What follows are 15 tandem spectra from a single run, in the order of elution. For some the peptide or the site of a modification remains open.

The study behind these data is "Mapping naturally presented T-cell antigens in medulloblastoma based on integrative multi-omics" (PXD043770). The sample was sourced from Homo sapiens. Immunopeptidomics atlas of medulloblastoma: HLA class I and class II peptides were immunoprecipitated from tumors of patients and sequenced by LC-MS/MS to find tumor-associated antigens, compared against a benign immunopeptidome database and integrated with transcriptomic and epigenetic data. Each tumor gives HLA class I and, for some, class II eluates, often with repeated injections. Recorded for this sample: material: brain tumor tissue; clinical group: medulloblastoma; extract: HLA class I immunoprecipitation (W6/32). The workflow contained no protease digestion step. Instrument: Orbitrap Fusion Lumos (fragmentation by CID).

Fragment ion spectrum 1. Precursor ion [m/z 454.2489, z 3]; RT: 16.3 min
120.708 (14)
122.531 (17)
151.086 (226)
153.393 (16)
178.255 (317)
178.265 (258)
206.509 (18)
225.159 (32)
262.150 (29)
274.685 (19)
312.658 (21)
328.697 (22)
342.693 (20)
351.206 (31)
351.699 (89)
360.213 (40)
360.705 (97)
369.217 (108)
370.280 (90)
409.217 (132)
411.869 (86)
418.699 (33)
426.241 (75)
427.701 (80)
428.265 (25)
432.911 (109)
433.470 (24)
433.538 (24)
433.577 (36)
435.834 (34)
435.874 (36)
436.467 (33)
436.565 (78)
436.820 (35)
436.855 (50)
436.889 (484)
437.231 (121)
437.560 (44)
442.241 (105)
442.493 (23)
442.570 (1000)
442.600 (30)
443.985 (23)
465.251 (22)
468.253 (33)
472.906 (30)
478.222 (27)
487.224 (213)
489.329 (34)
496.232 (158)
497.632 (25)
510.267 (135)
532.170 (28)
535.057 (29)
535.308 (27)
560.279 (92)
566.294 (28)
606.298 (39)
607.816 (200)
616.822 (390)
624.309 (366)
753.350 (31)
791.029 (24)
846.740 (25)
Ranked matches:
#1 KLKHTENTFSR (99%)
Monoisotopic mass: 1359.7259 Da
Cleavages seen: 9 of 10
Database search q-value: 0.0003
Taxon: Homo sapiens
Marked peaks: b2-NH3+ = 225.16; y2+ = 262.15; y5++ = 312.66; b6-H2O++ = 360.21; b6-NH3++ = 360.71; b6++ = 369.22; b3+ = 370.28; y3+ = 409.22; y7-H2O++ = 418.70; b7++ = 426.24; y7++ = 427.70; b8-NH3++ = 468.25; y8-H2O++ = 487.22; b4-H2O+ = 489.33; y8++ = 496.23; y4+ = 510.27; y9++ = 560.28; y5-H2O+ = 606.30; y10-H2O++ = 607.82; y10++ = 616.82; y5+ = 624.31; y6+ = 753.35

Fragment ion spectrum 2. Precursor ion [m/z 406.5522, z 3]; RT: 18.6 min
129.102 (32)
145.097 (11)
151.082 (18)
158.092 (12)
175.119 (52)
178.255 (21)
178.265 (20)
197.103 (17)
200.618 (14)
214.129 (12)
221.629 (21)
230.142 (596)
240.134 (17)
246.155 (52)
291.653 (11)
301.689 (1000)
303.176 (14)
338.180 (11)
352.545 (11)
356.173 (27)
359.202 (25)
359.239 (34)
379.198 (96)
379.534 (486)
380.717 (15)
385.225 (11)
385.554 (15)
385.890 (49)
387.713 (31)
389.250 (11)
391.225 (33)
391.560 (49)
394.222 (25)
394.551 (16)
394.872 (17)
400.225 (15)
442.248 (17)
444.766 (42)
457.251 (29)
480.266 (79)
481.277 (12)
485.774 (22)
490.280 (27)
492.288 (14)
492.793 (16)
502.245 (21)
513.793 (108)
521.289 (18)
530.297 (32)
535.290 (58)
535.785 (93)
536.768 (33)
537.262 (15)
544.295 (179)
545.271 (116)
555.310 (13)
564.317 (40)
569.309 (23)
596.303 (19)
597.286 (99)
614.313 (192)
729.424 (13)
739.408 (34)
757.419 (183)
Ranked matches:
#1 KQRGEEMIAR (90%)
Monoisotopic mass: 1216.6346 Da
Cleavages seen: 5 of 9
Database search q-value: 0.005
Taxon: Homo sapiens
Marked peaks: y1-NH3+ = 158.09; y1+ = 175.12; b2-NH3+ = 240.13; y2+ = 246.16; b5-NH3++ = 291.65; b6-NH3++ = 356.17; y3+ = 359.24; y4+ = 490.28; y9-NH3++ = 536.77; y9++ = 545.27

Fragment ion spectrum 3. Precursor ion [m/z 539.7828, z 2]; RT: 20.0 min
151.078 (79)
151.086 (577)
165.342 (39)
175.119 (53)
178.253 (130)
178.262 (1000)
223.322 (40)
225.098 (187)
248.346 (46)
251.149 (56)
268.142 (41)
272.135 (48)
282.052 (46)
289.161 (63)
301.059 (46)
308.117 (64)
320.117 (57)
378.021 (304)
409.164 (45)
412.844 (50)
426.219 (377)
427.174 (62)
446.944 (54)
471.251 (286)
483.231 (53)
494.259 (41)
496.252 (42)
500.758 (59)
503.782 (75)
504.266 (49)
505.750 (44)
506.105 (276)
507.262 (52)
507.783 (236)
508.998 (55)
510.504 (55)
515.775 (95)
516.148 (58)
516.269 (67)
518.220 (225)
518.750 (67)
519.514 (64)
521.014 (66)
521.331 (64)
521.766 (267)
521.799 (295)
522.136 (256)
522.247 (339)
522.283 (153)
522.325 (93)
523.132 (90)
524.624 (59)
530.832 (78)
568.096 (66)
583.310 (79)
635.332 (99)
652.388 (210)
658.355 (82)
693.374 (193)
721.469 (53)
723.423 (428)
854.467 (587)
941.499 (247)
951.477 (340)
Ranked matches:
#1 HSMALIHNR (99%)
Monoisotopic mass: 1077.5502 Da
Cleavages seen: 7 of 8
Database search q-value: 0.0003
Taxon: Homo sapiens
Marked peaks: y1+ = 175.12; b2+ = 225.10; y2-NH3+ = 272.14; y2+ = 289.16; b4-H2O+ = 409.16; y3+ = 426.22; b4+ = 427.17; y8++ = 471.25; b5-H2O+ = 522.25; b6-H2O+ = 635.33; y5+ = 652.39; y6+ = 723.42; y7+ = 854.47; y8+ = 941.50

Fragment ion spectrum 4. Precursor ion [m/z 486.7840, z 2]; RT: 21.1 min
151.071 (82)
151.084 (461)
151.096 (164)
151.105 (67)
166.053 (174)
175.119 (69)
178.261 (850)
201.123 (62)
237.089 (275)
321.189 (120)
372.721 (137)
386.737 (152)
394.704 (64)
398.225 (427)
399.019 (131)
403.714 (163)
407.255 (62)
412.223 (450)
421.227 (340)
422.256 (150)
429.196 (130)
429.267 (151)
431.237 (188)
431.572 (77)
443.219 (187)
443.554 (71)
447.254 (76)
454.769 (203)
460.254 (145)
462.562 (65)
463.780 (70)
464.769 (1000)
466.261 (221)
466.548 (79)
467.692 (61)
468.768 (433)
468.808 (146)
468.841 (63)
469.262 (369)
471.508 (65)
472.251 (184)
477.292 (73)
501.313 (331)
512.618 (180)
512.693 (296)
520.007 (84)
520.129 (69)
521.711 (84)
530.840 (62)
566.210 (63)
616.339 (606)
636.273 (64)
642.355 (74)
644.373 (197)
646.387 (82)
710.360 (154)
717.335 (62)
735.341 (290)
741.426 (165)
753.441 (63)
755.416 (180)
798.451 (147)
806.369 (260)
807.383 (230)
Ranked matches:
#1 TVRDAVVGR (90%)
Monoisotopic mass: 971.5512 Da
Cleavages seen: 6 of 8
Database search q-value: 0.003
Taxon: Homo sapiens
Marked peaks: y1+ = 175.12; b2+ = 201.12; b4+ = 472.25; y5+ = 501.31; y6+ = 616.34; b6+ = 642.36; b7+ = 741.43; y7-NH3+ = 755.42; b8+ = 798.45

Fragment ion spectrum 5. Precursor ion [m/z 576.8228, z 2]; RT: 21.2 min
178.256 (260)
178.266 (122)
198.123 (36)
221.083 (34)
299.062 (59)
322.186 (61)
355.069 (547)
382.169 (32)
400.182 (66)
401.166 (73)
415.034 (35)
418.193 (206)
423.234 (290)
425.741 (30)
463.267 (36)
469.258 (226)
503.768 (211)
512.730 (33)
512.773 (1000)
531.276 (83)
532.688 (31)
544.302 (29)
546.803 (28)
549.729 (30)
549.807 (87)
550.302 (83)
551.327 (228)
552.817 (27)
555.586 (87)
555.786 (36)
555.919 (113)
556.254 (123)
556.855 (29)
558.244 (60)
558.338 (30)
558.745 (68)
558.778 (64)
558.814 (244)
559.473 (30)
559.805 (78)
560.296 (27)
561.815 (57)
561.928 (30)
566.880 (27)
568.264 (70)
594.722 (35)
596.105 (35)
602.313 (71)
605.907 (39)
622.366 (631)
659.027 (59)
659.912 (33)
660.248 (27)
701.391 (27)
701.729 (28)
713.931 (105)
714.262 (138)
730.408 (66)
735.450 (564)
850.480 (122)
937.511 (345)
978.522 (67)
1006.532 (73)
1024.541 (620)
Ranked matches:
#1 KSSDIAKTFR (99%)
Monoisotopic mass: 1151.6299 Da
Cleavages seen: 9 of 9
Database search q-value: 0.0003
Taxon: Homo sapiens
Marked peaks: b2-H2O+ = 198.12; y2+ = 322.19; b4-H2O+ = 400.18; b4-NH3+ = 401.17; b4+ = 418.19; y3+ = 423.23; y7++ = 425.74; y8++ = 469.26; y9-H2O++ = 503.77; y9++ = 512.77; b5+ = 531.28; y4+ = 551.33; b6+ = 602.31; y5+ = 622.37; b7+ = 730.41; y6+ = 735.45; y7+ = 850.48; y8+ = 937.51; b9+ = 978.52; y9-H2O+ = 1006.53; y9+ = 1024.54

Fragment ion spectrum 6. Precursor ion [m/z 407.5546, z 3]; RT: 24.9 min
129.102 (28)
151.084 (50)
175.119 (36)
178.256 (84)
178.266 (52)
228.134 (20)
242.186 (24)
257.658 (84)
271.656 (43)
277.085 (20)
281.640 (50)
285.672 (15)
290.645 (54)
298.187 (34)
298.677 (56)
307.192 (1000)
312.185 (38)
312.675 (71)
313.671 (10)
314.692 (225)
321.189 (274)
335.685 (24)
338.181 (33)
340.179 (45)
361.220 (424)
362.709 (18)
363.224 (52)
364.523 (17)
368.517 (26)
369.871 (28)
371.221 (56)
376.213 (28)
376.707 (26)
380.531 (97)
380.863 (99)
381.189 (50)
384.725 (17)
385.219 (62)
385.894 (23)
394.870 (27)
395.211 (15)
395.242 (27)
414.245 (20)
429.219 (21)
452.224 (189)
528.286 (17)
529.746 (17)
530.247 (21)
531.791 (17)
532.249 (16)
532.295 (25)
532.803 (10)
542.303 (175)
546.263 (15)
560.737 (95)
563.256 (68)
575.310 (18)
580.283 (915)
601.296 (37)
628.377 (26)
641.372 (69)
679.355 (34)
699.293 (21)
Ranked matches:
#1 ASRNIVQNYR (99%)
Monoisotopic mass: 1219.6422 Da
Cleavages seen: 8 of 9
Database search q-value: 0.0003
Taxon: Homo sapiens
Marked peaks: y1+ = 175.12; internal NI = 228.13; b5++ = 271.66; y4++ = 290.65; b6-H2O++ = 312.19; b6-NH3++ = 312.68; b6++ = 321.19; y2+ = 338.18; y5++ = 340.18; b7-H2O++ = 376.21; b7-NH3++ = 376.71; b7++ = 385.22; b4+ = 429.22; y3+ = 452.22; y8++ = 531.79; b5+ = 542.30; y4-NH3+ = 563.26; y9++ = 575.31; y4+ = 580.28; b6+ = 641.37; y5+ = 679.36

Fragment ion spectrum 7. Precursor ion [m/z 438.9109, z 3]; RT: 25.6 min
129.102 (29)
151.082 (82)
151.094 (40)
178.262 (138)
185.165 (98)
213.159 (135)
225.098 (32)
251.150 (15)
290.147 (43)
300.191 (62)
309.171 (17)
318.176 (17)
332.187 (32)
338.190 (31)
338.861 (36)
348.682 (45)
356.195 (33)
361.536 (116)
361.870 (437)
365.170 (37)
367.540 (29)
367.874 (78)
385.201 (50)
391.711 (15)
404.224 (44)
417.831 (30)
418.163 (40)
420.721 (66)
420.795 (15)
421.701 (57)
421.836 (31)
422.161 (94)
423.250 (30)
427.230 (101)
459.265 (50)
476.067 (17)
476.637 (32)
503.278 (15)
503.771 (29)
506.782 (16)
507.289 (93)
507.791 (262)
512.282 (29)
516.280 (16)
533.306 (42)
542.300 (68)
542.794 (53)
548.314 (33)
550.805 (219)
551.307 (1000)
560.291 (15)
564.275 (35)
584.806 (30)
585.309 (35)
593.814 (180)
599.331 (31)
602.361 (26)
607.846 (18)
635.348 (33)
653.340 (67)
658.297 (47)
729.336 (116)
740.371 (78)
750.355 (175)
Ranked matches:
#1 KYQIFSGTSKR (90%)
Monoisotopic mass: 1313.7092 Da
Cleavages seen: 5 of 10
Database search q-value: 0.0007
Taxon: Homo sapiens
Marked peaks: y6-H2O++ = 309.17; y6++ = 318.18; y7++ = 391.71; y9-H2O++ = 503.28; y9-NH3++ = 503.77; y9++ = 512.28; b4-NH3+ = 516.28; b4+ = 533.31; y5+ = 548.31; y10-H2O++ = 584.81; y10-H2O++ M+1 = 585.31; y10++ = 593.81; y6+ = 635.35

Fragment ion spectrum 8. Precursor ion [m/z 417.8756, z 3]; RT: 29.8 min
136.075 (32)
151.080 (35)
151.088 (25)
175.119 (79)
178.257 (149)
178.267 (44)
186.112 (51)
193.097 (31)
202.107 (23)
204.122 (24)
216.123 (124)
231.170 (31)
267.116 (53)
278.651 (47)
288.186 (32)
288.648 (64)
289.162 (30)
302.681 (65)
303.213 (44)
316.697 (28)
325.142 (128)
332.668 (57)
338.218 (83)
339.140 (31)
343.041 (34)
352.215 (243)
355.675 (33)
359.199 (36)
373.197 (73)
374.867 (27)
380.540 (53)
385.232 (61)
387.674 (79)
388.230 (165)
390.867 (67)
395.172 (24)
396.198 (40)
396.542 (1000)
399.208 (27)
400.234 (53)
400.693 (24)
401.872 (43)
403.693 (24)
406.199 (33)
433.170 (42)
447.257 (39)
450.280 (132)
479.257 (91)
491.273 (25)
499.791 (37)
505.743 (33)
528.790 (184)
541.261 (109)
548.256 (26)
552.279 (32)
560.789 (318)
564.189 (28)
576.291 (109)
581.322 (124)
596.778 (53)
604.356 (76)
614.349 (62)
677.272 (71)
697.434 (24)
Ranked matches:
#1 MYRM[Oxidation]GFFKR (99%)
Monoisotopic mass: 1250.6053 Da
Cleavages seen: 5 of 8
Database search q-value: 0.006
Taxon: Homo sapiens
Marked peaks: imm. Y = 136.08; y1+ = 175.12; a2+ = 267.12; y2+ = 303.21; p-CH4SO+++ = 396.54; y7-CH4SO++ = 447.26; y3+ = 450.28; y7++ = 479.26; y8-CH4SO++ = 528.79; y8-NH3++ = 552.28; y8++ = 560.79

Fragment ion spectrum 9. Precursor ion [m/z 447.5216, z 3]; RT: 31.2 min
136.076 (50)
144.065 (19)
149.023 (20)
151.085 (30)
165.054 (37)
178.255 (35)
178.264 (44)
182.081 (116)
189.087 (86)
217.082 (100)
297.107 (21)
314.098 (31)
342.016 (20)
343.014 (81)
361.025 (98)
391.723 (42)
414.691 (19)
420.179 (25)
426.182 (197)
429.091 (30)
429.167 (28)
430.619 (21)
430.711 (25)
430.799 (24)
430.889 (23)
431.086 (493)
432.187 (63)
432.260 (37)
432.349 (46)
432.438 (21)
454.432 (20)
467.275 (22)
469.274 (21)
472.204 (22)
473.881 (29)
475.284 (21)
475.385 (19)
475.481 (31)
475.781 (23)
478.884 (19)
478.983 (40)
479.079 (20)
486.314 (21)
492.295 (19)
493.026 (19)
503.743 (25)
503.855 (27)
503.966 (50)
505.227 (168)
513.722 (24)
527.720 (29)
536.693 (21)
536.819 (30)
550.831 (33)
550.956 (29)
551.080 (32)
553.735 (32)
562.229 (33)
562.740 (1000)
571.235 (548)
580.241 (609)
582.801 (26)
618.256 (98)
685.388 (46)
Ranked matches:
#1 DTDARFGHGSDY (90%)
Monoisotopic mass: 1339.5429 Da
Cleavages seen: 4 of 11
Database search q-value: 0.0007
Taxon: Homo sapiens
Marked peaks: imm. Y = 136.08; y1+ = 182.08; a2+ = 189.09; b2+ = 217.08; y2+ = 297.11; b3-H2O+ = 314.10; y9++ = 505.23; b10-H2O++ = 513.72; y10-H2O++ = 553.74; y10++ = 562.74; b11-H2O++ = 571.24; b11++ = 580.24

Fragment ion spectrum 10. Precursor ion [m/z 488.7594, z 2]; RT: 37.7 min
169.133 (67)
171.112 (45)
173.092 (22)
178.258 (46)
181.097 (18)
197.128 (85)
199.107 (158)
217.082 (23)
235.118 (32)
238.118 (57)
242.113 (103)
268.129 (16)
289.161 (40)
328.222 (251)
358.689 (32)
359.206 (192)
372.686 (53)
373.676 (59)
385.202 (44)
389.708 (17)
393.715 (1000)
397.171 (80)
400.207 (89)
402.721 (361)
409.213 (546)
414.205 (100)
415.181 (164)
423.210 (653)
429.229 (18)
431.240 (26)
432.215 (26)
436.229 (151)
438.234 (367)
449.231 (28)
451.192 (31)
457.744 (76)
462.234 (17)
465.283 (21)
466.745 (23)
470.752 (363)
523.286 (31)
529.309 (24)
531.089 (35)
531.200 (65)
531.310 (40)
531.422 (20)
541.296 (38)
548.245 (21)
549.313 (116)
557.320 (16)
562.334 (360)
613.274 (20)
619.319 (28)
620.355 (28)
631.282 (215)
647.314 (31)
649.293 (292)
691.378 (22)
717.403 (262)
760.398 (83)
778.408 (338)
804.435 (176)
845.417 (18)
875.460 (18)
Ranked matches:
#1 TPSEPHPVL (99%)
Monoisotopic mass: 975.5025 Da
Cleavages seen: 8 of 8
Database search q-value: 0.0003
Taxon: Homo sapiens
Marked peaks: internal PV-CO = 169.13; a2+ = 171.11; b2-H2O+ = 181.10; internal PV = 197.13; b2+ = 199.11; internal SE = 217.08; internal PH = 235.12; b3-H2O+ = 268.13; y3+ = 328.22; b7++ = 373.68; y7++ = 389.71; b4-H2O+ = 397.17; b8-H2O++ = 414.21; b4+ = 415.18; b8++ = 423.21; y8-H2O++ = 429.23; internal PHPV = 431.24; y8++ = 438.23; internal SEPH = 451.19; y4+ = 465.28; internal PSEPH = 548.25; y5+ = 562.33; b6-H2O+ = 631.28; b6+ = 649.29; y6+ = 691.38; y7-H2O+ = 760.40; y7+ = 778.41; b8+ = 845.42; y8+ = 875.46
Apparently also in the isolation window: ATSPALFNR/2 at m/z 488.76, with b2+ = 173.09; y2+ = 289.16; y3+ = 436.23; b6+ = 541.30; y4+ = 549.31; y6+ = 717.40; y7+ = 804.44

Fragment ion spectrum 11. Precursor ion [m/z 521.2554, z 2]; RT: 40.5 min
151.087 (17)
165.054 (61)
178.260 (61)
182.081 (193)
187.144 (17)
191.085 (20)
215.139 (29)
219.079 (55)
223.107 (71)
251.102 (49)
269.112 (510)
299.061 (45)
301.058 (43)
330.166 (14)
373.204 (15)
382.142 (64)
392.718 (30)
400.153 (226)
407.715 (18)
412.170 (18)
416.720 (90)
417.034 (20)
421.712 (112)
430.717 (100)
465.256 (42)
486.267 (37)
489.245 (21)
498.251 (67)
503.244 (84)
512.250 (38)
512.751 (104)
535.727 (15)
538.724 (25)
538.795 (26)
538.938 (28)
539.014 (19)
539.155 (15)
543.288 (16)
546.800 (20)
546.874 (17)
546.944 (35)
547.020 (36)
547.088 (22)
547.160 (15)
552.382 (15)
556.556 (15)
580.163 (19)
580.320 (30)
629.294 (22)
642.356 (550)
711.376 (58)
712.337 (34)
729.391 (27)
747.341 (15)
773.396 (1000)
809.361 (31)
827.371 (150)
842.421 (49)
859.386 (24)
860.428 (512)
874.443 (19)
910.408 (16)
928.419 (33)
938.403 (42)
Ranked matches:
#1 LTDRGVMSY (99%)
Monoisotopic mass: 1040.4961 Da
Cleavages seen: 8 of 8
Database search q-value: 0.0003
Taxon: Homo sapiens
Marked peaks: y1+ = 182.08; a2+ = 187.14; internal MS-CO = 191.09; b2+ = 215.14; internal MS = 219.08; y2-H2O+ = 251.10; y2+ = 269.11; b3+ = 330.17; y3-H2O+ = 382.14; y3+ = 400.15; b8-H2O++ = 421.71; b8++ = 430.72; b4+ = 486.27; p-H2O++ = 512.25; b5+ = 543.29; b6+ = 642.36; y6+ = 712.34; b7+ = 773.40; y7-H2O+ = 809.36; y7+ = 827.37; b8-H2O+ = 842.42; b8+ = 860.43; y8-H2O+ = 910.41; y8+ = 928.42

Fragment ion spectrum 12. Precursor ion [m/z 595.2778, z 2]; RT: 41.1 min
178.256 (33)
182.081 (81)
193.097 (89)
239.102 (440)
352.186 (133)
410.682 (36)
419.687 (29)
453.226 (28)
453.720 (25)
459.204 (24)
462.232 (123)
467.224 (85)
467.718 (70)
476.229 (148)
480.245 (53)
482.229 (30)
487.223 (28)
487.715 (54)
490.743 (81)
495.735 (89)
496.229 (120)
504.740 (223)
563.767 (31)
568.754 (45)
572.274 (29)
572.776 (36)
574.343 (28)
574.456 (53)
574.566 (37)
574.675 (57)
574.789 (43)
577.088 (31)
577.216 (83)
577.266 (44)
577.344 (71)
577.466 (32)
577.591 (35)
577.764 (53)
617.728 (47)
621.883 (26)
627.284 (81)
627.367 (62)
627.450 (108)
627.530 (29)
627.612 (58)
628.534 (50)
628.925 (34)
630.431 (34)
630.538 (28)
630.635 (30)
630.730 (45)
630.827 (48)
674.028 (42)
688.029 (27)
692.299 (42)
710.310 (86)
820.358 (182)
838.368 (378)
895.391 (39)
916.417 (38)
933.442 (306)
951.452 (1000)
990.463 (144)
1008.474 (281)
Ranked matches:
#1 ETDHINQIGY (90%)
Monoisotopic mass: 1188.5411 Da
Cleavages seen: 4 of 9
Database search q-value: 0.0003
Taxon: Homo sapiens
Marked peaks: y1+ = 182.08; y2+ = 239.10; y3+ = 352.19; b7-H2O++ = 410.68; b7++ = 419.69; y4-H2O+ = 462.23; b8-H2O++ = 467.22; b8-NH3++ = 467.72; b8++ = 476.23; y4+ = 480.25; b9-H2O++ = 495.74; b9-NH3++ = 496.23; b9++ = 504.74; y5-NH3+ = 577.27; b6-H2O+ = 692.30; b6+ = 710.31; b7-H2O+ = 820.36; b7+ = 838.37; b8-H2O+ = 933.44; b8+ = 951.45; b9-H2O+ = 990.46; b9+ = 1008.47

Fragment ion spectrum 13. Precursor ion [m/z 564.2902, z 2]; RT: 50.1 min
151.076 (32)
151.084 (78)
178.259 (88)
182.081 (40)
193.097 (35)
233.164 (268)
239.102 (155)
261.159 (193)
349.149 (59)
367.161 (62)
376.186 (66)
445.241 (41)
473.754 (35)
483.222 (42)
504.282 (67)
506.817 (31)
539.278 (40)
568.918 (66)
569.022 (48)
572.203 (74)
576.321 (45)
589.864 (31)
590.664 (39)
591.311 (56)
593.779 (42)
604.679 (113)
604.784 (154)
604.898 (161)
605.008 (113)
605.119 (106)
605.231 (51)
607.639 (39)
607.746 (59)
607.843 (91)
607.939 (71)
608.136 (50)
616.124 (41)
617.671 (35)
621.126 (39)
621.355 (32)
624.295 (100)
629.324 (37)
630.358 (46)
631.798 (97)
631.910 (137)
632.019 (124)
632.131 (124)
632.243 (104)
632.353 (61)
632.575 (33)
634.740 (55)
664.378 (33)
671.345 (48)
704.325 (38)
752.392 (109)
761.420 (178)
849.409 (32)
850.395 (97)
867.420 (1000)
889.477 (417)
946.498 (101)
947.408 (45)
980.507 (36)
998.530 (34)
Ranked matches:
#1 FLDKSGLQGY (99%)
Monoisotopic mass: 1126.5659 Da
Cleavages seen: 8 of 9
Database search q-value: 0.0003
Taxon: Homo sapiens
Marked peaks: y1+ = 182.08; a2+ = 233.16; y2+ = 239.10; b2+ = 261.16; y3-H2O+ = 349.15; y3+ = 367.16; b3+ = 376.19; b8++ = 445.24; b9++ = 473.75; b4+ = 504.28; b5+ = 591.31; y6+ = 624.30; y7+ = 752.39; b7+ = 761.42; y8-H2O+ = 849.41; y8-NH3+ = 850.40; y8+ = 867.42; b8+ = 889.48; b9+ = 946.50; y9+ = 980.51

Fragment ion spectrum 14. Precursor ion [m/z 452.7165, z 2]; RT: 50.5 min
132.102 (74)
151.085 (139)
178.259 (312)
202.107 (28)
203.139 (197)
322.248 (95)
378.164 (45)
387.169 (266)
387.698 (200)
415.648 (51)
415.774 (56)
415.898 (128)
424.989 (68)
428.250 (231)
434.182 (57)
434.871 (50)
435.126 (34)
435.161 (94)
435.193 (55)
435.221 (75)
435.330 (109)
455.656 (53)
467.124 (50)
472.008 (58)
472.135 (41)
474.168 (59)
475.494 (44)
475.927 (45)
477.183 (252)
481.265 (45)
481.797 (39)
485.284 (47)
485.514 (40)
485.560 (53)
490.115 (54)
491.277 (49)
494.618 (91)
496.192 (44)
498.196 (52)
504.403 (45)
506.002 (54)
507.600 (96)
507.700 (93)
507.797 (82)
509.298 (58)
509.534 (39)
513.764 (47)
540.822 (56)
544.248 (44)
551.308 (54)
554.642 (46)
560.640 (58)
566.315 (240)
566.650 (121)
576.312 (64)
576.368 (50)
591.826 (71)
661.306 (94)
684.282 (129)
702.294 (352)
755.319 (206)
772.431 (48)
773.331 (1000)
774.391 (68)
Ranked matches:
#1 M[Oxidation]PMTPGAAL (65%)
#2 MPM[Oxidation]TPGAAL (15%)
#3 another sequence or form (20%)
Same sequence; the site is what is uncertain.
Marked peaks (top candidate): y1+ = 132.10; y2+ = 203.14; internal MTPG = 387.17; y5+ = 428.25; b4+ = 477.18; b7-H2O+ = 684.28; b7+ = 702.29; b8-H2O+ = 755.32; b8+ = 773.33

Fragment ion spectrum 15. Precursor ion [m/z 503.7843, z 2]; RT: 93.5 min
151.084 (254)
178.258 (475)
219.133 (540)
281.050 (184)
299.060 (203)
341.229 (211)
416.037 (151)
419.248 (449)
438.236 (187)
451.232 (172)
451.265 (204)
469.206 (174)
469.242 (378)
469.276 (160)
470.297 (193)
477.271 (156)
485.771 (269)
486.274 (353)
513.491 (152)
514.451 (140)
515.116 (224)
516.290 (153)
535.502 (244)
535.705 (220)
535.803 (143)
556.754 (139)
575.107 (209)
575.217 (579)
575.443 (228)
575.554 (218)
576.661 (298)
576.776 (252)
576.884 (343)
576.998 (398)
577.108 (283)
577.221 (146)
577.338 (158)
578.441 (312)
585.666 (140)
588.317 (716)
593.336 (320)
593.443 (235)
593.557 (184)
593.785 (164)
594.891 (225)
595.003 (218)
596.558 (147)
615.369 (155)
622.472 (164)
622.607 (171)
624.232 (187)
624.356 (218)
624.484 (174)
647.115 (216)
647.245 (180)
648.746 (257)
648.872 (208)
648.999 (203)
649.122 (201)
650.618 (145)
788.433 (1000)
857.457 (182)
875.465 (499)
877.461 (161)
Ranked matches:
#1 FPFPVTVSL (95%)
Monoisotopic mass: 1005.5535 Da
Cleavages seen: 4 of 8
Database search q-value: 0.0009
Taxon: Homo sapiens
Marked peaks: y2+ = 219.13; y4+ = 419.25; b5+ = 588.32; y6+ = 615.37; b7+ = 788.43; b8-H2O+ = 857.46; b8+ = 875.47